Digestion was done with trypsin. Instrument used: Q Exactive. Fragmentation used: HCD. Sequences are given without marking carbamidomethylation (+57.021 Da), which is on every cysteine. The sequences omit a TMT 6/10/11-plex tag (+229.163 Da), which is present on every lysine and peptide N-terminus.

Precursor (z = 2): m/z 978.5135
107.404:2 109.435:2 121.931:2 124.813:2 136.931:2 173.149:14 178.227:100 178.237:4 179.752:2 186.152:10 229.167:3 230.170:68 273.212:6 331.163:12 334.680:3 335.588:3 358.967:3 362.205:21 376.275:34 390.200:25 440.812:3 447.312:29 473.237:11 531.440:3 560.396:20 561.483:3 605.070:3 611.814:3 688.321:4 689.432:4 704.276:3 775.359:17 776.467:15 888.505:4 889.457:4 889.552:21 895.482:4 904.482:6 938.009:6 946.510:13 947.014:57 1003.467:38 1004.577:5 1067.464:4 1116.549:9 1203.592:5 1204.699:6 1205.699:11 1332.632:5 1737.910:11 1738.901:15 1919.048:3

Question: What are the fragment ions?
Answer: cleaved tag (230.17), b7-CH4SO (1003.47), y1 (376.28), y2 (447.31), b1 (390.20), a1 (362.21), y6 (889.55), y3 (560.40), b5-CH4SO (775.36), y5 (776.47), precursor-CH4SO++ (946.51), b2-CH4SO (473.24), b8-CH4SO (1116.55), y9 (1204.70), y7 (1004.58), b10-CH4SO (1332.63), b4-CH4SO (688.32), y4 (689.43), b7 (1067.46)

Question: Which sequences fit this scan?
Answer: CM[+15.9949]SQSLDLSELAK
Probability: 0.99
Could also be: n/a

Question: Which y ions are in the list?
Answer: y1, y2, y3, y4, y5, y6, y7 and y9.